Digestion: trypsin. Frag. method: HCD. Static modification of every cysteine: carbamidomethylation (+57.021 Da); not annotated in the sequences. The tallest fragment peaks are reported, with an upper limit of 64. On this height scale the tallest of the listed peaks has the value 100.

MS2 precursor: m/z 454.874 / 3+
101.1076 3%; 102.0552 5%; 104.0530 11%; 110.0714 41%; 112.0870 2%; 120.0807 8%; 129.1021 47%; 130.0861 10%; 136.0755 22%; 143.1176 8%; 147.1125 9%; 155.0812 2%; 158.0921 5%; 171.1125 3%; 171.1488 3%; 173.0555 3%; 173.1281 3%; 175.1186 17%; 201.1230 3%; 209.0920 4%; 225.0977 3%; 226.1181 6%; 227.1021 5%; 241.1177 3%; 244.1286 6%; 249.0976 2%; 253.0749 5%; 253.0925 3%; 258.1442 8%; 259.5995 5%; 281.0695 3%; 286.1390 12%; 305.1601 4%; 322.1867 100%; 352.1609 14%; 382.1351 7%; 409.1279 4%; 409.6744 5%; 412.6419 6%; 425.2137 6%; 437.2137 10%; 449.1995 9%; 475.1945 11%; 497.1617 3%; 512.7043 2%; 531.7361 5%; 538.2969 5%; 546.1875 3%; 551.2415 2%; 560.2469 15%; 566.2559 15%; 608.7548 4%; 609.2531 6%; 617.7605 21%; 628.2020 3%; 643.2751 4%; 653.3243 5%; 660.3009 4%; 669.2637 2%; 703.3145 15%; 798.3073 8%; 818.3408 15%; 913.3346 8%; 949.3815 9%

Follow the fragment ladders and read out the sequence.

Precursor m/z = 454.874, charge = 3+, neutral mass = 1361.600 Da.

y ions read from the C-terminal end; the starting point is water plus a proton (19.018):
y1 175.1186: +156.1008 = R
y2 322.1867: +147.0681 = F
y3 437.2137: +115.0270 = D
y4 566.2559: +129.0422 = E
y5 703.3145: +137.0586 = H
y6 818.3408: +115.0263 = D
y7 949.3815: +131.0407 = M
Step from the last y ion to MH+: 413.23 = an open gap

In the b series, reading runs from the N-terminus and begins at a proton (1.007):
b2 244.1286: +243.1213 = perhaps D + K, or R + S (order unknown)
b? 660.3009: +416.1723 = an open gap

b 244.1286 plus y 949.3815 differs from the neutral mass plus two protons by 170.10 = perhaps A + V, or G + L/I (order unknown)

That gives {243.1213}{170.10}MDHEDFR; these steps do not settle the rest.

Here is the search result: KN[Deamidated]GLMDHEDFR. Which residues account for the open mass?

KN[Deamidated] accounts for the 243.1213 gap (calc. 243.122).
GL accounts for the 170.10 gap (calc. 170.106).
Calculated mass 1361.603 Da; observed 1361.600 Da.

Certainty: 0.99
Peak labels: {"y1": 175.12, "y2": 322.19, "y3": 437.21, "y4": 566.26, "y5": 703.31, "y5++": 352.16, "y6": 818.34, "y6++": 409.67, "y7": 949.38, "y7++": 475.19, "y8++": 531.74, "y9++": 560.25, "y10++": 617.76, "b2": 244.13, "b6": 660.30, "y1-NH3": 158.09, "y2-NH3": 305.16, "y9-H2O++": 551.24, "y10-H2O++": 608.75, "y10-NH3++": 609.25, "b2-H2O": 226.12, "b2-NH3": 227.10, "b6-NH3": 643.28, "b9-NH3++": 512.70, "a1": 101.11, "parent-NH3+++": 449.20, "internal GL-CO": 143.12, "internal GL": 171.11, "internal N[Deamidated]G": 173.06, "internal DH-CO": 225.10, "internal DH": 253.09, "internal N[Deamidated]GL": 286.14, "internal DHE": 382.14, "internal DHED": 497.16, "Imm-E": 102.06, "Imm-M": 104.05, "Imm-H": 110.07, "Imm-R-NH3": 112.09, "Imm-F": 120.08}